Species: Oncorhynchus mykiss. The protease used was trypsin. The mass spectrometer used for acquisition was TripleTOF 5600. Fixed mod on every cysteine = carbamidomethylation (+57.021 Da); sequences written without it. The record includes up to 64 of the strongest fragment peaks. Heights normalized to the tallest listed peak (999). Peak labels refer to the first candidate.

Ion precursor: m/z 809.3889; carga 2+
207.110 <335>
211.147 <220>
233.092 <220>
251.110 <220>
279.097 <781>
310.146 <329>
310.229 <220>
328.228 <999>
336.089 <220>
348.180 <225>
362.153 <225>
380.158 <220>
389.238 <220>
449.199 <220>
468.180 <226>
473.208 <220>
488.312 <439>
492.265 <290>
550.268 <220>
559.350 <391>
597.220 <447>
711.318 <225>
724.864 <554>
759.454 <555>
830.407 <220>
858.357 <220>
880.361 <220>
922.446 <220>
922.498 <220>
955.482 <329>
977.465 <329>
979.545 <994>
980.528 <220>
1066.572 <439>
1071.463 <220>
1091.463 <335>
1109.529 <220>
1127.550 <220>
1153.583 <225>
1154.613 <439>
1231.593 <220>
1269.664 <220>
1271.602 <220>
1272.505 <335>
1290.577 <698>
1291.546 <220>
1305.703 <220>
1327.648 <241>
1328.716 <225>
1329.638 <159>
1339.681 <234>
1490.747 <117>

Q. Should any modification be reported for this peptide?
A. No, none.

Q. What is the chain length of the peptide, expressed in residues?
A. Length: 15 residues.

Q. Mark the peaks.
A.
389.238,y_3
488.312,y_4
559.350,y_5
759.454,y_7
979.545,y_9
1066.572,y_10
1339.681,y_13
279.097,b_2

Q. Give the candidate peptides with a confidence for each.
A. YDADSSGYISAVELK (confidence 99%)